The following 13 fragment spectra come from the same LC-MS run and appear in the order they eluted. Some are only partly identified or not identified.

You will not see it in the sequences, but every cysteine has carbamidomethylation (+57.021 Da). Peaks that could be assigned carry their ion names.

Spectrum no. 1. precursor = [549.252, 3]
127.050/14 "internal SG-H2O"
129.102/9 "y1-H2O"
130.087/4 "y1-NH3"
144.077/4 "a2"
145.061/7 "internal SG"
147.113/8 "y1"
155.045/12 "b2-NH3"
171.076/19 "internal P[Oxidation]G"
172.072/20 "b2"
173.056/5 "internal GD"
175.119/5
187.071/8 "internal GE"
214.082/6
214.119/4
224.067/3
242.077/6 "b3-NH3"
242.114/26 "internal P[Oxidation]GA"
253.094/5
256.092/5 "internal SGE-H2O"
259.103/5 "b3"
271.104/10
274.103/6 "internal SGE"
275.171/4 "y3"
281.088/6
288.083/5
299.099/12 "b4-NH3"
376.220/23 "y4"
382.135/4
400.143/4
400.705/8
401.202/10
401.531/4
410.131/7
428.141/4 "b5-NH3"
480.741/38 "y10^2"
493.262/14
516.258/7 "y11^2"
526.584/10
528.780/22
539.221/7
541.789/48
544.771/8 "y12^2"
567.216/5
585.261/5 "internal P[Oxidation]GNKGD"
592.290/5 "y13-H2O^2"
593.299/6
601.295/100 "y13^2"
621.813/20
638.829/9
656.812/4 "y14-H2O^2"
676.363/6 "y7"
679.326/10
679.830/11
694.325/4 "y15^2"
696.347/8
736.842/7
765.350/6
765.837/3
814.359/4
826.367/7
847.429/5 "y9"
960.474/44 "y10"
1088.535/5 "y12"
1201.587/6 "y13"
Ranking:
  GNSGEP[Oxidation]GAP[Oxidation]GNKGDTGAK, 0.90
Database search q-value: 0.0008
Protein's organism: Mus musculus
Measured neutral mass: 1644.734 Da

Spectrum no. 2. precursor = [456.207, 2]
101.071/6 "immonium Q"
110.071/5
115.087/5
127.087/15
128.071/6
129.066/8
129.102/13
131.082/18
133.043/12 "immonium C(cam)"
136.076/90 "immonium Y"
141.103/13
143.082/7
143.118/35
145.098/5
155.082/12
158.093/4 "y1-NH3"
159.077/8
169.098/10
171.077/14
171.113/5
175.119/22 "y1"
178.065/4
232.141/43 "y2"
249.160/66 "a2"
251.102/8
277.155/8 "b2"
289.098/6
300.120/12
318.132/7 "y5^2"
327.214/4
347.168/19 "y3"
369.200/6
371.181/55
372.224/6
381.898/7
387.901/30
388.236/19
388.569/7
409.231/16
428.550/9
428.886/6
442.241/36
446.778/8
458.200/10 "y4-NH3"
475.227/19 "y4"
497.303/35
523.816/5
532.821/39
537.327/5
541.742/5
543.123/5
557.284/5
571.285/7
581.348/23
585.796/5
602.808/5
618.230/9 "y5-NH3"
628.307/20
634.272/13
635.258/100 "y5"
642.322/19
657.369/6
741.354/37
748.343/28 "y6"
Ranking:
  YLCQN[Deamidated]GR, 0.99
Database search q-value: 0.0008
Protein's organism: Mus musculus
Measured neutral mass: 910.399 Da

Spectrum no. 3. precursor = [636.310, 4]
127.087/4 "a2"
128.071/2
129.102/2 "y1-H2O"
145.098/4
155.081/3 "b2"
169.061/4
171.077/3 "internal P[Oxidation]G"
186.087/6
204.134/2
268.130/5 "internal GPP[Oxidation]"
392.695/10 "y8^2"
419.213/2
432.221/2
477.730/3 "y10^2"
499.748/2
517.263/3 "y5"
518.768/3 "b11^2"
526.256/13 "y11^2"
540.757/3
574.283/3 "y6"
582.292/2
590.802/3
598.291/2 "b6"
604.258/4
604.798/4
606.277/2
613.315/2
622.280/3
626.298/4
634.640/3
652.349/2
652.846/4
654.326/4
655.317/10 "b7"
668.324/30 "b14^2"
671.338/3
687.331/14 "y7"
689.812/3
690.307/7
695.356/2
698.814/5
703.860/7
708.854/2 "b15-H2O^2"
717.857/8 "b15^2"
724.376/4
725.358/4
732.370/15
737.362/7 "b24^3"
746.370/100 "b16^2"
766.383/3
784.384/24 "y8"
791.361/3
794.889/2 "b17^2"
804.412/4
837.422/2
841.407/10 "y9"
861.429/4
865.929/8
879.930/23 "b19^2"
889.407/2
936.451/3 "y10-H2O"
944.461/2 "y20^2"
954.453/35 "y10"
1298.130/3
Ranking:
  GPRGETGPAGRP[Oxidation]GEVGPP[Oxidation]GPP[Oxidation]GP[Oxidation]AGEK, 0.70
Measured neutral mass: 2541.211 Da

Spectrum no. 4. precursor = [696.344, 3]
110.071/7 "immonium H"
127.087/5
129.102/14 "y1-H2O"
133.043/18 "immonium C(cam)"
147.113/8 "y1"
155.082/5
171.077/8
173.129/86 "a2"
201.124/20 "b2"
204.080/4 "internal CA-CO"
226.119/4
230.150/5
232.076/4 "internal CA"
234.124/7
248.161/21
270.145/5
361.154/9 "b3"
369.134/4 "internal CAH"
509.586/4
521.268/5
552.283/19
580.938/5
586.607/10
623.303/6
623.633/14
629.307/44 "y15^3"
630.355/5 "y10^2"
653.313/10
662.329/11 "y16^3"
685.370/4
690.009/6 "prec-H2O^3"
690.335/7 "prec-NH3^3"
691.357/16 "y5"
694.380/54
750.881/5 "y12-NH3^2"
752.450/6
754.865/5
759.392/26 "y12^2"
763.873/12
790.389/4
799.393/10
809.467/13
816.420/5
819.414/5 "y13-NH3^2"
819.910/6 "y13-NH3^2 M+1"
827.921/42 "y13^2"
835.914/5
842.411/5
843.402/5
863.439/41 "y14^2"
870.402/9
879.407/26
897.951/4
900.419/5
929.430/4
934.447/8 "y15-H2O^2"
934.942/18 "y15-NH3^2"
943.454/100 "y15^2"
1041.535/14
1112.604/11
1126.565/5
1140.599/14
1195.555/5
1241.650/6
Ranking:
  TVCAHEELLRADLCRDK at M+1, 0.99
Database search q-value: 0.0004
Measured neutral mass: 2086.010 Da (M+1 peak)

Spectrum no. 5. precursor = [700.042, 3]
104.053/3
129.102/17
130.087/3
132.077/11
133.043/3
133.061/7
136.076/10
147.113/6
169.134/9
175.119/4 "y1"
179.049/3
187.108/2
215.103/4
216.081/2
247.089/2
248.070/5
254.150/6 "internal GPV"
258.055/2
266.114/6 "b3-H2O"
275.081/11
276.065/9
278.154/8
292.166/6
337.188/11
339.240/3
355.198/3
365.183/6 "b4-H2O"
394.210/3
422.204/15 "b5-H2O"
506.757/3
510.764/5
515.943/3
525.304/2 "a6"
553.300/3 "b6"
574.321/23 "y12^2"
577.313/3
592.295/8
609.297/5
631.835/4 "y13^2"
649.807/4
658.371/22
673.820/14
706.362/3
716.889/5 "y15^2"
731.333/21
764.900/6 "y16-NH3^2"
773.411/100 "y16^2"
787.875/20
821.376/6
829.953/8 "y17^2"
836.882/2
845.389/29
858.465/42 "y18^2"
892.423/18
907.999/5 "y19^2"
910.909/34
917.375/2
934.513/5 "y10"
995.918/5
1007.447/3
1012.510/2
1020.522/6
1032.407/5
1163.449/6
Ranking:
  EGPVGLP[Oxidation]GIDGRP[Oxidation]GPIGPAGPR, 0.30
Measured neutral mass: 2097.104 Da

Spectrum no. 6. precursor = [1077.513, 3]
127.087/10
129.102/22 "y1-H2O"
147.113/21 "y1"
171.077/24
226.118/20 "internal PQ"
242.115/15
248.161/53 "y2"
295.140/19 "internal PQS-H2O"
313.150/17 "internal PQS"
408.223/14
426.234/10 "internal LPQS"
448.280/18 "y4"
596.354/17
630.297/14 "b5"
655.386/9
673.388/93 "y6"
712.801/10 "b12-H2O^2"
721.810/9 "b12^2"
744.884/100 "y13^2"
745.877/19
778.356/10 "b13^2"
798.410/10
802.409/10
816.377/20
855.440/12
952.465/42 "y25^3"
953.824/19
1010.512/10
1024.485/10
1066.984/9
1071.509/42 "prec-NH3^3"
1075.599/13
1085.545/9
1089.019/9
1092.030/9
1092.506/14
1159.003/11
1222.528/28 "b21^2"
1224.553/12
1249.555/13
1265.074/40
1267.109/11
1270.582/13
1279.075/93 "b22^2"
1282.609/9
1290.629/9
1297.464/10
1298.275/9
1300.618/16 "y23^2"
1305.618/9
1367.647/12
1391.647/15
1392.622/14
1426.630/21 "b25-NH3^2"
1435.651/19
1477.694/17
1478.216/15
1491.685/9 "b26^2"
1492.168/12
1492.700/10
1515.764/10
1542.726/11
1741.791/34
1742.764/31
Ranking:
  CVDVRPGYCYTALAN[Deamidated]GRCSNQLPQSITK at M+1, 0.90
Protein's organism: Mus musculus
Measured neutral mass: 3229.517 Da (M+1 peak)

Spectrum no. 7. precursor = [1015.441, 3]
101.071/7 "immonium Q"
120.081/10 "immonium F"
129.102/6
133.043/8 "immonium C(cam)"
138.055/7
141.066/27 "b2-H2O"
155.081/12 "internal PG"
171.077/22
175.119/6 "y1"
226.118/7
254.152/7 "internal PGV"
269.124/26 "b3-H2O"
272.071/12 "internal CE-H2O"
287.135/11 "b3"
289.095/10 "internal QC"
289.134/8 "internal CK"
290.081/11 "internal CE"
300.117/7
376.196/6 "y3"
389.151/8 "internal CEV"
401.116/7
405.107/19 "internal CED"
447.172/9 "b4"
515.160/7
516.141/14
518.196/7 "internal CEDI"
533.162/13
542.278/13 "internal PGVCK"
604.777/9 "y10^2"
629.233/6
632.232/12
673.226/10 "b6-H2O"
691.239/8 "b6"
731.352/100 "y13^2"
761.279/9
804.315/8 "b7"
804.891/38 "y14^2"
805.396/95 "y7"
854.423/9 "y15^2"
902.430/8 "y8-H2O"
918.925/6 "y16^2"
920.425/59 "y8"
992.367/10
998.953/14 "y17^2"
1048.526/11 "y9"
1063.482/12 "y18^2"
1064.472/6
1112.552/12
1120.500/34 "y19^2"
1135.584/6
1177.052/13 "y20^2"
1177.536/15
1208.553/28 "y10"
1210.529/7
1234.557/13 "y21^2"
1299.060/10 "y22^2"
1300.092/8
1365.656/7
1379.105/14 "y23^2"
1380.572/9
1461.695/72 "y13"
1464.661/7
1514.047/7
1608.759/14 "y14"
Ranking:
  GTQCEDINECEVFPGVCKN[Deamidated]GLCVNSR at M+1, 0.90
Protein's organism: Mus musculus
Measured neutral mass: 3043.301 Da (M+1 peak)

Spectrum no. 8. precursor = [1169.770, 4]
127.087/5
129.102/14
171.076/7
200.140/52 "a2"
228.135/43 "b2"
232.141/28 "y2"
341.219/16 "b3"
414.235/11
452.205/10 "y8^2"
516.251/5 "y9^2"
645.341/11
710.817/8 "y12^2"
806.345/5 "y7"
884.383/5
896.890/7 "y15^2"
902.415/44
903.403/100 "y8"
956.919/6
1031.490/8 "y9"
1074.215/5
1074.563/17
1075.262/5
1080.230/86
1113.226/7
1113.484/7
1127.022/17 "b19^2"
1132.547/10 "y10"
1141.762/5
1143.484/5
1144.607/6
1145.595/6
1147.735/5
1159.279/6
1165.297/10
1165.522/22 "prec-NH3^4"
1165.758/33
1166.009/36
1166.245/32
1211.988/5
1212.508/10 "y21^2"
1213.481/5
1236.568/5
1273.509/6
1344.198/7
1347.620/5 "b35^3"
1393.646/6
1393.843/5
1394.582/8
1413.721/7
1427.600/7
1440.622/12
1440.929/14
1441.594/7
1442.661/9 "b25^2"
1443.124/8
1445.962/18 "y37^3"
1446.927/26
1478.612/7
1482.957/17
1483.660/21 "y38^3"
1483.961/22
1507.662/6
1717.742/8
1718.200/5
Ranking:
  NLIGTYMCICGPGYQRRPDGEGCIDENECQTKPGICEN[Deamidated]GR, 0.85
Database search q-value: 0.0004
Protein's organism: Mus musculus
Measured neutral mass: 4675.051 Da

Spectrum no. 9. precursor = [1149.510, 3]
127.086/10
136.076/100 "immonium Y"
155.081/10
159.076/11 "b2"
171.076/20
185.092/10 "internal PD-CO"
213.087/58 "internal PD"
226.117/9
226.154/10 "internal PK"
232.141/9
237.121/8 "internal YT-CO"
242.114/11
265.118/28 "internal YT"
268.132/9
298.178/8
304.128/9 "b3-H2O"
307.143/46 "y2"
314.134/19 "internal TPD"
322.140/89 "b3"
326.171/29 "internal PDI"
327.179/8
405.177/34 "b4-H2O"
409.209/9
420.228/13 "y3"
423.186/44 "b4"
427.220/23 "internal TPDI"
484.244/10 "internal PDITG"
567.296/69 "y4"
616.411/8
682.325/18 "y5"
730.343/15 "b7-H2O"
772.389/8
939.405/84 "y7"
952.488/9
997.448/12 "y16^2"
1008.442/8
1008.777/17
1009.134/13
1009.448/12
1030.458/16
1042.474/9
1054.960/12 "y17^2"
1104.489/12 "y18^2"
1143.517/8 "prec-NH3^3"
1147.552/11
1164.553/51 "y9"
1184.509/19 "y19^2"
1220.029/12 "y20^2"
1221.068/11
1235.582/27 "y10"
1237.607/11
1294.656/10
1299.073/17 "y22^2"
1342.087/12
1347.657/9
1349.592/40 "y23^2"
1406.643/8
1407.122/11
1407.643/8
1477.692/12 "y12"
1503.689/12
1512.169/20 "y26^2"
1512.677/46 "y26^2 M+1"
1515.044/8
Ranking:
  TGYTPDITGTACVDLNECNQAPKPCN[Deamidated]FICK at M+1, 0.90
Protein's organism: Mus musculus
Measured neutral mass: 3445.508 Da (M+1 peak)

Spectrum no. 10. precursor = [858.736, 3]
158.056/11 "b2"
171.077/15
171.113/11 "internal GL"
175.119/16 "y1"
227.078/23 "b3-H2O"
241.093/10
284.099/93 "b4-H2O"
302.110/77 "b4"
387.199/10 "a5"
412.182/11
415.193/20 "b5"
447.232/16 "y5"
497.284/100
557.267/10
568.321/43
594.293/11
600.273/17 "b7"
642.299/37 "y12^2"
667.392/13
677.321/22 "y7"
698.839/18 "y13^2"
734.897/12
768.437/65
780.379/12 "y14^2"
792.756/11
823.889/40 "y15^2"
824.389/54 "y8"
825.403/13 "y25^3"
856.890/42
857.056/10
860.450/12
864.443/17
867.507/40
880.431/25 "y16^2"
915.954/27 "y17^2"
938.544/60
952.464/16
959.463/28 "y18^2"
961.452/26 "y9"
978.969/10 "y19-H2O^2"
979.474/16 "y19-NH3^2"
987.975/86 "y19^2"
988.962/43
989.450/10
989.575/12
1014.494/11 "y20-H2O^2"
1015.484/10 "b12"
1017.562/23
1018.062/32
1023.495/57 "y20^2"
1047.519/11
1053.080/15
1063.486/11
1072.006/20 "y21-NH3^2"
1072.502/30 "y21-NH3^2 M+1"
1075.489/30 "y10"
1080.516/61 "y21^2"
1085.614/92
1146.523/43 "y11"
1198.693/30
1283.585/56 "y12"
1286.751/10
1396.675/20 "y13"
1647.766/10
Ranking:
  [Carbamyl]-GGSGLNAGSALSYIHANHFTEAGGSR, 0.90
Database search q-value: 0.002
Protein's organism: Mus musculus
Measured neutral mass: 2573.186 Da

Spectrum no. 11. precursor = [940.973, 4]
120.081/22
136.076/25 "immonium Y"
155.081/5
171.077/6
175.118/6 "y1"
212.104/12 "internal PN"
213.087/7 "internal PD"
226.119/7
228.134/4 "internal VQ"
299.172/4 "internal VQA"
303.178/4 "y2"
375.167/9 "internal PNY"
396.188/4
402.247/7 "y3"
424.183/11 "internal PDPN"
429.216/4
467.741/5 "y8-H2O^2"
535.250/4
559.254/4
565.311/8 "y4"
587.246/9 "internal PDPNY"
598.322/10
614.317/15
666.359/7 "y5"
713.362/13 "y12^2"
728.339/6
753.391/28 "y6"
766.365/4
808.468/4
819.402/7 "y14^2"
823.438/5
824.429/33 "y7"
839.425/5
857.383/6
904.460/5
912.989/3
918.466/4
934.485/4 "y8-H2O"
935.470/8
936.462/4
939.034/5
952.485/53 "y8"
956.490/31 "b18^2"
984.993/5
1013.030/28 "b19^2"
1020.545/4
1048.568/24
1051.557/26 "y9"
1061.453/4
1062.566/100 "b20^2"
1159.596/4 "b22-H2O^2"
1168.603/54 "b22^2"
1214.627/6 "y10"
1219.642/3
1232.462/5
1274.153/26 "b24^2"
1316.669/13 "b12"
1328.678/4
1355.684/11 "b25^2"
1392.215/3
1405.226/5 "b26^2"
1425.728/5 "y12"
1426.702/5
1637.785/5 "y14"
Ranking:
  LSVGSVYRPNQN[Deamidated]GRGLPDLVPDPNYVQASTYVQR, 0.80
Measured neutral mass: 3759.863 Da

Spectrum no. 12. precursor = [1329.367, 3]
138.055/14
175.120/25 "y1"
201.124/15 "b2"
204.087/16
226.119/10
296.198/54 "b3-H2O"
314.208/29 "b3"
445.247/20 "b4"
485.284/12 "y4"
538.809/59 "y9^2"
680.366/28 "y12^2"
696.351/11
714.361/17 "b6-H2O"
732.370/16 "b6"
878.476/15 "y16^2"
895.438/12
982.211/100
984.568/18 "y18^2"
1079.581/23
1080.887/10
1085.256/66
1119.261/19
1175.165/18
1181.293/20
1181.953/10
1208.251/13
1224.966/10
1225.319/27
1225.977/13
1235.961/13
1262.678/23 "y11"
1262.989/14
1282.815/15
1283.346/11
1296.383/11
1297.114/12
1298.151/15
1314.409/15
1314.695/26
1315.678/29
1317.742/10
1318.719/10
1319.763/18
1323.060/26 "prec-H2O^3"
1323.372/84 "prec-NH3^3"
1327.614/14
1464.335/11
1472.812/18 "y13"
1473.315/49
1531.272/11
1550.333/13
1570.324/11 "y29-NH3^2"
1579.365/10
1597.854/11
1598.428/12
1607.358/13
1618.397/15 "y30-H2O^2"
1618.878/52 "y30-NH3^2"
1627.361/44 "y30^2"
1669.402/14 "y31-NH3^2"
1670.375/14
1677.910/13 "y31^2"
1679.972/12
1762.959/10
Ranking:
  VTIMWTPPDSVVSGYRVEVLPVSLPGEHGQRLPVNR at M+1, 0.90
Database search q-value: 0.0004
Protein's organism: Mus musculus
Measured neutral mass: 3985.079 Da (M+1 peak)

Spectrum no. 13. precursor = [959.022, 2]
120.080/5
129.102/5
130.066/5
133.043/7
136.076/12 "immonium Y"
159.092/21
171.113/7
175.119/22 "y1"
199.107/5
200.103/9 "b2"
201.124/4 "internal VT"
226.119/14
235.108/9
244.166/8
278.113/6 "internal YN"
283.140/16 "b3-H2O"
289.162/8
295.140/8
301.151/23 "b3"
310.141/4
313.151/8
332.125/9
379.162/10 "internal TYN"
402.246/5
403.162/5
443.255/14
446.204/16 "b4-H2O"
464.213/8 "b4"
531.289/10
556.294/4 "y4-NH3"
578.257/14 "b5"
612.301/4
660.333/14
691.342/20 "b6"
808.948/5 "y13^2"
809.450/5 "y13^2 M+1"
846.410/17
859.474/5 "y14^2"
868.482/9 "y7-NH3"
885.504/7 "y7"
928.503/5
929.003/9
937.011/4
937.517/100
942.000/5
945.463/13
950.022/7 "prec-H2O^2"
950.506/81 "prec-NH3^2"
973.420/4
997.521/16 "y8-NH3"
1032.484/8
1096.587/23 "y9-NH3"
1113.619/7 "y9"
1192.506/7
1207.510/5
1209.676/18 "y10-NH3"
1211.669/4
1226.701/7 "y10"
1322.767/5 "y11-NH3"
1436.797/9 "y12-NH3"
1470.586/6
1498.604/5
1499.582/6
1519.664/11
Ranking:
  [Carbamyl]-GVTYNIIVEALQNQRR, 0.90
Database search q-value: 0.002
Protein's organism: Mus musculus
Measured neutral mass: 1916.029 Da

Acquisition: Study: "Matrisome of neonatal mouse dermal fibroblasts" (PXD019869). Species of origin: Mus musculus. Recorded for this sample: material: extracellular matrix deposited by neonatal dermal fibroblasts; genotype: Spag17 heterozygous; extract: decellularized matrix, urea solubilized, deglycosylated, Lys-C/trypsin digest. The peptides result from digestion with trypsin. Acquired on LTQ Orbitrap Velos.